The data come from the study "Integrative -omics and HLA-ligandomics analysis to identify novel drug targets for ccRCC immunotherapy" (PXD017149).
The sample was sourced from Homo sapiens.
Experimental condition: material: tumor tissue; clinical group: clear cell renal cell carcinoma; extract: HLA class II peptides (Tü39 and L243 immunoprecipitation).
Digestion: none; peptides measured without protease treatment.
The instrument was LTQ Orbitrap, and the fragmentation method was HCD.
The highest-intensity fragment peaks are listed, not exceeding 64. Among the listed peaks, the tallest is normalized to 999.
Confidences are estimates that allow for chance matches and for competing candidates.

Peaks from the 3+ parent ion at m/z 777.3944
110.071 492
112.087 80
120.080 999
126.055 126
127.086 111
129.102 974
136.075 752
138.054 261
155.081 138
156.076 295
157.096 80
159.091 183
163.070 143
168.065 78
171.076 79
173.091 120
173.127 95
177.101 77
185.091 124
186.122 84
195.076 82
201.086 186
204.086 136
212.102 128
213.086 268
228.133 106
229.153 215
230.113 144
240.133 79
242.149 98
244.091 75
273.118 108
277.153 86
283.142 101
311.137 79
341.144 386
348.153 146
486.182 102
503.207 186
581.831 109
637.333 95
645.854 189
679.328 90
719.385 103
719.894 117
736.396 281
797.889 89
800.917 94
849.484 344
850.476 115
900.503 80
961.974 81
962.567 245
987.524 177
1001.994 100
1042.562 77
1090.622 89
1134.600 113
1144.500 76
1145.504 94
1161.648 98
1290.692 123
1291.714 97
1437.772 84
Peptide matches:
1) IKEEHVIIQAEFYLNPDQSG	firm, 99%
Elemental formula: C105H160N26O34
Calculated monoisotopic mass: 2329.1590 Da
Share of listed intensity explained: 58%
Taxon: Homo sapiens
Residues the ladder does not order: I1-H5, L14-N15, P16-Q18, S19-G20
Fragment annotation: 163.07 -> y2, 503.21 -> y5, 637.33 -> b5, 736.40 -> b6, 849.48 -> b7, 962.57 -> b8, 1090.62 -> b9, 1161.65 -> b10, 1290.69 -> b11, 645.85 -> b11^2, 1437.77 -> b12, 719.39 -> b12^2, 800.92 -> b13^2, 273.12 -> y3-18, 486.18 -> y5-17, 173.09 -> internal AE-28, 185.09 -> internal PD-28, 201.09 -> internal AE, 212.10 -> internal NP, 213.09 -> internal PD, 228.13 -> internal LN, 242.15 -> internal IQ, 244.09 -> internal DQ, 277.15 -> internal YL, 283.14 -> internal FY-28, 311.14 -> internal FY, 341.14 -> internal PDQ, 348.15 -> internal AEF, 110.07 -> imm H, 120.08 -> imm F, 136.08 -> imm Y